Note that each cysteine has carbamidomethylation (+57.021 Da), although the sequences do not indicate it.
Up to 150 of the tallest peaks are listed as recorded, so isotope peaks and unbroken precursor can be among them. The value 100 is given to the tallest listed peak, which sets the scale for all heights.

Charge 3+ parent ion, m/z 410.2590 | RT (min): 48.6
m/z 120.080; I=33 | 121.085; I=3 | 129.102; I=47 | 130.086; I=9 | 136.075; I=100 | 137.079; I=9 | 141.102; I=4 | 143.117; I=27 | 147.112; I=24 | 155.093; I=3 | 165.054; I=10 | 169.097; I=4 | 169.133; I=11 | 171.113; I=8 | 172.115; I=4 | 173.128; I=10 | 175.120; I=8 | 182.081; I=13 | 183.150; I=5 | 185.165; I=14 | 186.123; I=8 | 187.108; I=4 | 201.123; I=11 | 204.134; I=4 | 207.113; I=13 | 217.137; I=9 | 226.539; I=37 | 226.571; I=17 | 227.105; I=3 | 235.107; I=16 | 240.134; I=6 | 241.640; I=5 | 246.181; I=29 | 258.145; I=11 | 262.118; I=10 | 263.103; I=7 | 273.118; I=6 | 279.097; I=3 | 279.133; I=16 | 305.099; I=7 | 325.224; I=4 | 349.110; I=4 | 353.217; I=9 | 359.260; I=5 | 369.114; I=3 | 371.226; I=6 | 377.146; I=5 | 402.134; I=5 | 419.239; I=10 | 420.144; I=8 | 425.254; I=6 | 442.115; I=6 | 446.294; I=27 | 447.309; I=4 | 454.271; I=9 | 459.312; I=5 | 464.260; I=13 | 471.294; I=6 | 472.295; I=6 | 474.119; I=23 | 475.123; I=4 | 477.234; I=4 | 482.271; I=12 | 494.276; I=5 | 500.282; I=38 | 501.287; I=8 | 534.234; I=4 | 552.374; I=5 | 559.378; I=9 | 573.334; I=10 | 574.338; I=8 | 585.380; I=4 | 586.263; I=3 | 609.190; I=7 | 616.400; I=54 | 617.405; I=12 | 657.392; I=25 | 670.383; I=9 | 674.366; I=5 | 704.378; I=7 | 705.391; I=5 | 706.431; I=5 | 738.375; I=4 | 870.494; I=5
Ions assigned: y1 +K at 147.112 | y2 +V at 246.181 | y3 +I at 359.260 | y4 +S at 446.294 | y5 +L at 559.378 | y6 +G at 616.400 | b6 at 500.282 | b8 +LG at 670.383 | b10 +LS at 870.494 | y1-H2O at 129.102 | y1-NH3 at 130.086 | b5-H2O at 425.254 | b6-H2O at 482.271 | b6-H2O^2 at 241.640 | internal GLS-H2O at 240.134 | internal GLS at 258.145 | internal GGTG at 273.118 | internal LGLS at 371.226 | b6 isotope at 501.287 | y6 isotope at 617.405
Leading candidate: KVGGTGLGLSIVK 0.99
Molecular formula: C55H101N15O16 | Monoisotopic mass: 1227.7551 Da | Backbone bonds with an ion: 7 of 12 | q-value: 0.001 | Source protein: histidine kinase (CBS1_08390, A0ABX5QUD1) | Protein positions: 372-384 | Measured neutral mass: 1227.755 Da | Order not shown by the fragments: K1-G6

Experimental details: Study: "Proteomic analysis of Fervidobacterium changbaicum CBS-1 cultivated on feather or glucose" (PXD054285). Sample species: Fervidobacterium changbaicum. Conditions of this sample: strain: CBS-1; genome: CP026721. Digestion was done with trypsin. Acquisition was done on Orbitrap Exploris 480.